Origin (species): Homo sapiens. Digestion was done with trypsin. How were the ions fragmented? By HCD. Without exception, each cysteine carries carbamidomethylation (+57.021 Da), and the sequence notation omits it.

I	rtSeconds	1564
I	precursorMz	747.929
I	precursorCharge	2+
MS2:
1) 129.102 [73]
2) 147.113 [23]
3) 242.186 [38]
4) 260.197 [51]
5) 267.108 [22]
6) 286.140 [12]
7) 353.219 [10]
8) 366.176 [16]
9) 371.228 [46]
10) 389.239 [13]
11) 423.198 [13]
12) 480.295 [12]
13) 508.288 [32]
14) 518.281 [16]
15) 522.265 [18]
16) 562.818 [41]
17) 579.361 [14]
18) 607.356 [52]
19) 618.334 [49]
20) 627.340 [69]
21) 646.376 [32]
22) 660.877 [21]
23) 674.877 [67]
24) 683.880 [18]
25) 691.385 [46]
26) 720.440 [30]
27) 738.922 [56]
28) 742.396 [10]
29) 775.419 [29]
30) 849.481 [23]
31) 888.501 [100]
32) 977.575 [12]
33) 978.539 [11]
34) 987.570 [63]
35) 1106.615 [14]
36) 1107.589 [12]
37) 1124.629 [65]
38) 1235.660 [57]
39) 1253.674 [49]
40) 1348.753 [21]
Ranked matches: {"LKEHVIEKEELK": 0.99}
Modifications: none
Molecular formula: C67H115N17O21
Protein: Trafficking kinesin-binding protein 2 (TRAK2, O60296)
Position in protein: 298-309
Species: Homo sapiens
Precursor neutral mass: 1493.843 Da
Residues the ladder does not order: none
Ions assigned: 888.501 -> y7 | 129.102 -> y1-H2O | 627.340 -> y10^2 | 674.877 -> b11^2 | 1124.629 -> y9 | 987.570 -> y8 | 1235.660 -> b10 | 738.922 -> prec-H2O^2 | 607.356 -> b5 | 260.197 -> y2 | 1253.674 -> y10 | 618.334 -> b10^2 | 371.228 -> b3 | 691.385 -> y11^2 | 562.818 -> y9^2 | 242.186 -> b2 | 646.376 -> y5 | 508.288 -> b4 | 720.440 -> b6 | 775.419 -> y6 | 849.481 -> b7 | 147.113 -> y1 | 267.108 -> internal-EH | 1348.753 -> b11 | 518.281 -> y4 | 366.176 -> internal-EHV | 1106.615 -> b9 | 579.361 -> a5 | 389.239 -> y3 | 480.295 -> a4 | 977.575 -> b8 | 353.219 -> b3-H2O